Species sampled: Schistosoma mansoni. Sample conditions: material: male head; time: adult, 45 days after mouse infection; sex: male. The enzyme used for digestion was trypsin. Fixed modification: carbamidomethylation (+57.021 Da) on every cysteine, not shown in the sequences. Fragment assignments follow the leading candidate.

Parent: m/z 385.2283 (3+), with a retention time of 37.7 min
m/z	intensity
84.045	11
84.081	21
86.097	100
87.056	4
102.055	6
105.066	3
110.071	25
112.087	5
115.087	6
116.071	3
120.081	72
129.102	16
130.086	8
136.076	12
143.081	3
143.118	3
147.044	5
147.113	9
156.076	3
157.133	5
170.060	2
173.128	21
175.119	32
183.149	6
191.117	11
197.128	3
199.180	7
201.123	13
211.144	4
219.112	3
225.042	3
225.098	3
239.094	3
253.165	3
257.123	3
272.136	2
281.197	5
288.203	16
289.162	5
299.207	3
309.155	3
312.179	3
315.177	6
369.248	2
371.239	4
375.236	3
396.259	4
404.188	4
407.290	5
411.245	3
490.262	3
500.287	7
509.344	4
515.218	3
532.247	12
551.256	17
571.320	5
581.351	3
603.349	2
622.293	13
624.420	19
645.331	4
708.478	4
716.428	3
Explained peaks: 175.119 [y1 +R], 289.162 [y2 +N], 532.247 [y4 +NE], 645.331 [y5 +I], 299.207 [b3 +GKL], 396.259 [b4 +P], 509.344 [b5 +I], 272.136 [y2-17], 515.218 [y4-17], 281.197 [b3-18], 84.045 [imm(E-18)], 84.081 [imm(K-17)], 86.097 [imm(L/I)], 87.056 [imm(N)], 102.055 [imm(E)], 112.087 [imm(R-17)]
ID: GKLPIINENR
P(correct): 0.99
Modifications: none; Error: +1.4 ppm; Explained intensity: 37%; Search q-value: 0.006; Residues whose order the peaks leave open: G1-L3, N7-E8